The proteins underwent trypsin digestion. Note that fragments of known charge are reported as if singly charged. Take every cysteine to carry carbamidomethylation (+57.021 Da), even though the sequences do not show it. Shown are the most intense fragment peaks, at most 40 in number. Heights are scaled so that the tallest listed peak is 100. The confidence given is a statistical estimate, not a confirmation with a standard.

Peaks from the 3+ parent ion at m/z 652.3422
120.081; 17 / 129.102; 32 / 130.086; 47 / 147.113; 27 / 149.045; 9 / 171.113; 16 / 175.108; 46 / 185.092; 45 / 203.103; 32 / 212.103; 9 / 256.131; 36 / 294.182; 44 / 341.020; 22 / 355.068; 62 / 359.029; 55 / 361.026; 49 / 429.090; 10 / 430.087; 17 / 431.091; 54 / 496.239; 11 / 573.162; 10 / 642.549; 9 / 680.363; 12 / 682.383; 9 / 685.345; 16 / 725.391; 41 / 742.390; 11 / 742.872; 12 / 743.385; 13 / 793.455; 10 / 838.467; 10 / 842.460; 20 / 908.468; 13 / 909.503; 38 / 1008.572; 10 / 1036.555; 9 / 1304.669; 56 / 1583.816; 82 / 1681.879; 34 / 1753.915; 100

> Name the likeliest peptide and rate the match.
TTAVVNGEFKDIALSDFK (confident)

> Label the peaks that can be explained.
120.081 is Imm-F; 129.102 is y1-H2O; 130.086 is y1-NH3; 147.113 is y1; 175.108 is a2; 185.092 is b2-H2O; 203.103 is b2; 256.131 is b3-H2O; 294.182 is y2; 496.239 is y4; 680.363 is y6; 685.345 is y12^2+; 742.390 is y13^2+; 793.455 is y7; 908.468 is y8; 1036.555 is y9; 1681.879 is y15

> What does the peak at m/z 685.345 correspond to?
The ion at m/z 685.345 is y12^2+, corresponding to the last 12 residues (GEFKDIALSDFK), charge 2+.

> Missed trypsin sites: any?
1; cleavage was missed after K10.

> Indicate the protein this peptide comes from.
thioredoxin-dependent peroxiredoxin (LOC113493007, A0A7E5VE60, Trichoplusia ni), residues 52 to 69.